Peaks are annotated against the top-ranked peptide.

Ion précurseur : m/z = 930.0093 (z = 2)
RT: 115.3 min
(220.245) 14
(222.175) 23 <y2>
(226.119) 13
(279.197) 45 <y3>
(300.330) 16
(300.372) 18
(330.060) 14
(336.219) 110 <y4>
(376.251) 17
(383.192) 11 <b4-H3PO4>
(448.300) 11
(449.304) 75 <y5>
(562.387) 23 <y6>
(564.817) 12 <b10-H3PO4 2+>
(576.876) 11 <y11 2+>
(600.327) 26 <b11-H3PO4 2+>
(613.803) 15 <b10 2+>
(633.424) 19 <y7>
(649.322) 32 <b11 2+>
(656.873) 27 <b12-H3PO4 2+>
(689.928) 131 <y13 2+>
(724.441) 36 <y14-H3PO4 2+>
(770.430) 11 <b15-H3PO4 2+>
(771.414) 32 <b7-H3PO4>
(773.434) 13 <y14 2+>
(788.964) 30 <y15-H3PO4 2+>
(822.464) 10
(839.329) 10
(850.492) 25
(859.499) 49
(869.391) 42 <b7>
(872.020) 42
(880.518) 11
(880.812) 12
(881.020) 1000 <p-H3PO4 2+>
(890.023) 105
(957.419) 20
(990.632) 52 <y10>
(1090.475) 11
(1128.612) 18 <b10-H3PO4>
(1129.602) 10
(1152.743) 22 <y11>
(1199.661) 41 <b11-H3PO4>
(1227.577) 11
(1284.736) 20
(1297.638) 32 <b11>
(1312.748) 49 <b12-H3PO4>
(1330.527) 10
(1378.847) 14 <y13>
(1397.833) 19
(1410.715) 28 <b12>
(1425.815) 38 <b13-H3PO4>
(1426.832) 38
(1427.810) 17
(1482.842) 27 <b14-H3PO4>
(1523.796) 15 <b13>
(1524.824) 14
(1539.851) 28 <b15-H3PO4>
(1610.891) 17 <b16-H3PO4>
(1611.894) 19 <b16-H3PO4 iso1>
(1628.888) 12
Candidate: ALES[Phospho]PER[Label:13C(6)]PFLAILGGAK[Label:2H(4)]
Probability correct: 0.99
Not ruled out: none
Modifications: phosphorylation on S4, a heavy SILAC label on R7 and a SILAC label on K17; Chemical formula: C75[13C]6H130[2H]4N21O26P; Error: +2.2 ppm; Share of listed intensity explained: 79%; Backbone bonds with an ion: 10 of 16; Source protein: Phosphoglycerate kinase 1 (PGK1, P00558); Stretches of unproven order: A1-E3, P5-E6, P8-L10, A16-K17

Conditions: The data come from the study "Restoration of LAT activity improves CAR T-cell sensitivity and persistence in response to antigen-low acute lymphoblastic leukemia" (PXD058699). Sample: Homo sapiens. SDS/TCEP lysis, SP3 digestion with Lys-C/trypsin, TiO2 then Fe-NTA phosphopeptide enrichment, high-pH C18 fractionation into 12 concatenated fractions; SILAC (light/medium/heavy) analysed on Q Exactive HF-X. Sample details: strain: Jurkat (CD22BBz CAR clone) co-incubated with NALM6; material: cells; time: 15 min co-incubation; extract: phosphopeptides (TiO2 and Fe-NTA enrichment); fraction: high pH fraction 11. The protease used was trypsin. Fragmentation was carried out by HCD, with Q Exactive HF-X as the instrument.